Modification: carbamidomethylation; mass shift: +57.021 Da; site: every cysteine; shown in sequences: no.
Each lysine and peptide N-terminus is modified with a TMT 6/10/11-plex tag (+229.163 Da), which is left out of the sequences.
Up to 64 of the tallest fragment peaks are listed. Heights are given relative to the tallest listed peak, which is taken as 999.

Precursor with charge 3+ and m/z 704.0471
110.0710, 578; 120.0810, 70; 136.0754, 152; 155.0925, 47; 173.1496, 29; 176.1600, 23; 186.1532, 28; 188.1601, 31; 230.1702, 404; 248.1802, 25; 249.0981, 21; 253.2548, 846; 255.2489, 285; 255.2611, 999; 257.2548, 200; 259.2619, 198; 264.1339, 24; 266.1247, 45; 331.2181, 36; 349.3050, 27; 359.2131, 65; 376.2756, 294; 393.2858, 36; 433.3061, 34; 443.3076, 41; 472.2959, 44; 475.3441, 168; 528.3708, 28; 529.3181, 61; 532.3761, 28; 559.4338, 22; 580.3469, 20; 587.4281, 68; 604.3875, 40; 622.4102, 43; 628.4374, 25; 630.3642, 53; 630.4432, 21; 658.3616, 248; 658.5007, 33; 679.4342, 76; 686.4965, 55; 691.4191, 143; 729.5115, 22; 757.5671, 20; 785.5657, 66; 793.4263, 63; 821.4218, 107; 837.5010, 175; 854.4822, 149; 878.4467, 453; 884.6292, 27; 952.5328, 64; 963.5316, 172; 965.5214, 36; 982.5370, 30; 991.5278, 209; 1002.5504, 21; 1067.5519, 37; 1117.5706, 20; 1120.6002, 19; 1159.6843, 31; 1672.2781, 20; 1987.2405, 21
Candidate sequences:
* ELGEYGLHQYSEVK: confident
Mods: only the fixed ones
Chemical formula: C90[13C]8H150N20[15N]2O29
Monoisotopic mass: 2109.1148 Da
Precursor mass error: +2.2 ppm
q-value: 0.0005
Neutral mass: 2109.119 Da
Stretches of unproven order: none
Annotated peaks:
110.0710, 578 Imm-H; 120.0810, 70 ?; 136.0754, 152 Imm-Y; 155.0925, 47 ?; 173.1496, 29 ?; 176.1600, 23 ?; 186.1532, 28 ?; 188.1601, 31 ?; 230.1702, 404 whole tag; 248.1802, 25 ?; 249.0981, 21 ?; 253.2548, 846 ?; 255.2489, 285 ?; 255.2611, 999 ?; 257.2548, 200 ?; 259.2619, 198 ?; 264.1339, 24 ?; 266.1247, 45 ?; 331.2181, 36 a1; 349.3050, 27 ?; 359.2131, 65 b1; 376.2756, 294 y1; 393.2858, 36 ?; 433.3061, 34 ?; 443.3076, 41 ?; 472.2959, 44 b2; 475.3441, 168 y2; 528.3708, 28 ?; 529.3181, 61 b3; 532.3761, 28 ?; 559.4338, 22 ?; 580.3469, 20 ?; 587.4281, 68 ?; 604.3875, 40 y3; 622.4102, 43 ?; 628.4374, 25 ?; 630.3642, 53 a4; 630.4432, 21 ?; 658.3616, 248 b4; 658.5007, 33 ?; 679.4342, 76 ?; 686.4965, 55 ?; 691.4191, 143 y4; 729.5115, 22 ?; 757.5671, 20 ?; 785.5657, 66 ?; 793.4263, 63 a5; 821.4218, 107 b5; 837.5010, 175 ?; 854.4822, 149 y5; 878.4467, 453 b6; 884.6292, 27 ?; 952.5328, 64 ?; 963.5316, 172 a7; 965.5214, 36 y6-NH3; 982.5370, 30 y6; 991.5278, 209 b7; 1002.5504, 21 ?; 1067.5519, 37 ?; 1117.5706, 20 ?; 1120.6002, 19 ?; 1159.6843, 31 ?; 1672.2781, 20 ?; 1987.2405, 21 ?

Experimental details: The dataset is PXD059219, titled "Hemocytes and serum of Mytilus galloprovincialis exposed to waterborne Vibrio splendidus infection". The sample was obtained from Mytilus galloprovincialis. Experimental condition: run type: fraction series; material: hemocytes; tmt mix: 5 control and 5 Vibrio splendidus infected pools; fraction: high pH fraction 6. The digesting enzyme was trypsin. The mass spectrometer used for acquisition was LTQ Orbitrap Elite.